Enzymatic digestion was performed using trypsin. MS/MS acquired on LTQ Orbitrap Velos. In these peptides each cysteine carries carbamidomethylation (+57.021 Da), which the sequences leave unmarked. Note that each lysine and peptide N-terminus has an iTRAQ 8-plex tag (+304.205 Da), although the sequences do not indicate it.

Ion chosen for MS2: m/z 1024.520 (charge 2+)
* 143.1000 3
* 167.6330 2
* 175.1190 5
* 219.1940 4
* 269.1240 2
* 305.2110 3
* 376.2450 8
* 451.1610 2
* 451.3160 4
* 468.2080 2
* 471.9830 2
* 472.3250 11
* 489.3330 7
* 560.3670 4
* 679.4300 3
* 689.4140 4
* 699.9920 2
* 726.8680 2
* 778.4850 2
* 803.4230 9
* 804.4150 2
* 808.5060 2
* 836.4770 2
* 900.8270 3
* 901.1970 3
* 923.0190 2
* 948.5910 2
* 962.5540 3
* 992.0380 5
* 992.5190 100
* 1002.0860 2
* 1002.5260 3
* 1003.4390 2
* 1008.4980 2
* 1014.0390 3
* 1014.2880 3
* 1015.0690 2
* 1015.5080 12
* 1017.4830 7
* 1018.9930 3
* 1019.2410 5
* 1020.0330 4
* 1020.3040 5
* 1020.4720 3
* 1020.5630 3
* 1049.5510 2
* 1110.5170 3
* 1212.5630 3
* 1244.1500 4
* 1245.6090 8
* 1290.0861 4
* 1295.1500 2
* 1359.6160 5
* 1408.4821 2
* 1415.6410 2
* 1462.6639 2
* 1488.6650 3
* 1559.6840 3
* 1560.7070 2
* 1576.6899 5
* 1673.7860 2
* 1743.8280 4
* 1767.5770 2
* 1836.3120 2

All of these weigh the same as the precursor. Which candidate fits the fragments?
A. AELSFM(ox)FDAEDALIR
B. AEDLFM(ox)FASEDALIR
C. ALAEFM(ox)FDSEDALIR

C (ALAEFM(ox)FDSEDALIR).

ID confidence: 99%
Fragment ions: 992.52 precursor-CH4SO++, 1015.51 precursor-H2O++, 472.33 y4, 803.42 y7, 1245.61 b8, 376.25 b1, 489.33 b2, 175.12 y1, 1576.69 b11, 1359.62 y11, 560.37 b3, 689.41 b4, 1559.68 y13, 1488.67 y12, 1212.56 y10, 305.21 cleaved tag, 836.48 b5